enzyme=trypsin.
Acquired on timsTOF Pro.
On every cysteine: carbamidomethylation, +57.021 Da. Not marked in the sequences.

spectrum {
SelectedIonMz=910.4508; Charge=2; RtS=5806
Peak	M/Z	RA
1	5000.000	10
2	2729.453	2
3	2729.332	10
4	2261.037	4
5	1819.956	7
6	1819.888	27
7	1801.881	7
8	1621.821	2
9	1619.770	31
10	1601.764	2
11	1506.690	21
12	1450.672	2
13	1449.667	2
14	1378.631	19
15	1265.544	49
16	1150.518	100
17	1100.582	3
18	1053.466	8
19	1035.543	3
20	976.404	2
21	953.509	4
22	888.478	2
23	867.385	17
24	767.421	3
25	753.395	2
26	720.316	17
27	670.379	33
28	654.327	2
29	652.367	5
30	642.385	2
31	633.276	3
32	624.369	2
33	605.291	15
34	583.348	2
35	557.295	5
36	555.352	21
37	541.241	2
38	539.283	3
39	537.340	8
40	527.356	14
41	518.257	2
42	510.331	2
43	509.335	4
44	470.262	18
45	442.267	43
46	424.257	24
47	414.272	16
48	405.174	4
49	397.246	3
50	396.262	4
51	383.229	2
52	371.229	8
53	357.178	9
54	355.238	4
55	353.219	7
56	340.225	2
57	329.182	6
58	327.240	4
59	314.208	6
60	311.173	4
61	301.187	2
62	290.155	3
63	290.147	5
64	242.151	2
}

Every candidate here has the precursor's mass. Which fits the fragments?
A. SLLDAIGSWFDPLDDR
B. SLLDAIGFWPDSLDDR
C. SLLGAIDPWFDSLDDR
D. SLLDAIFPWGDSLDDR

Candidate C, SLLGAIDPWFDSLDDR. Count of matched b and y ions: 8 for A, 11 for B, 21 for C and 9 for D.

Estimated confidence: confident, 99%
Matched peaks: 242.151 (LGA internal), 290.147 (y2), 314.208 (b3), 353.219 (b4-18), 355.238 (LLGA internal), 357.178 (GAID internal), 371.229 (b4), 405.174 (y3), 414.272 (a5), 424.257 (b5-18), 442.267 (b5), 518.257 (y4), 527.356 (a6), 537.340 (b6-18), 555.352 (b6), 605.291 (y5), 633.276 (y10(2+)), 642.385 (a7), 652.367 (b7-18), 670.379 (b7), 720.316 (y6), 867.385 (y7), 953.509 (b9), 1053.466 (y8), 1100.582 (b10), 1150.518 (y9), 1265.544 (y10), 1378.631 (y11), 1449.667 (y12), 1450.672 (y12 13C), 1506.690 (y13), 1601.764 (y14-18), 1619.770 (y14), 1819.888 (parent)